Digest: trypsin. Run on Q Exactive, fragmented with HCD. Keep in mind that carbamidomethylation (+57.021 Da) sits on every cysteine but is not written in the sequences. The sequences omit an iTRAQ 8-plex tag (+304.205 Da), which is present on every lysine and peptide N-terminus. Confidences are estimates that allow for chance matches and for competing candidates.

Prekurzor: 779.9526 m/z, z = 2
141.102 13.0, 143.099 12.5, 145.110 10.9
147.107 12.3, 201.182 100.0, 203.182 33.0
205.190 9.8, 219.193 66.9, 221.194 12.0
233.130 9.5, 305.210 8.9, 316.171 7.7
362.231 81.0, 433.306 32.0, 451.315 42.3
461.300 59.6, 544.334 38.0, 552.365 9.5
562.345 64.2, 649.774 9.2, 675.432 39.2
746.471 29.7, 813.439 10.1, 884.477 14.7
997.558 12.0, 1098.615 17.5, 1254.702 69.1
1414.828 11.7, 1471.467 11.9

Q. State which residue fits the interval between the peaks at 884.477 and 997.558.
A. Delta = 113.081; match: leucine or isoleucine (L/I) (residue mass 113.084).

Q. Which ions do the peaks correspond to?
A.
451.315 y(1)
552.365 y(2)
813.439 y(4)
884.477 y(5)
997.558 y(6)
1098.615 y(7)
362.231 b(1)
461.300 b(2)
562.345 b(3)
675.432 b(4)
746.471 b(5)
544.334 b(3)-H2O
433.306 a(2)
305.210 cleaved tag

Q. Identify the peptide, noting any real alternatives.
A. GVTIACTTK [99%]

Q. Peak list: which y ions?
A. y1, y2, y4, y5, y6 and y7.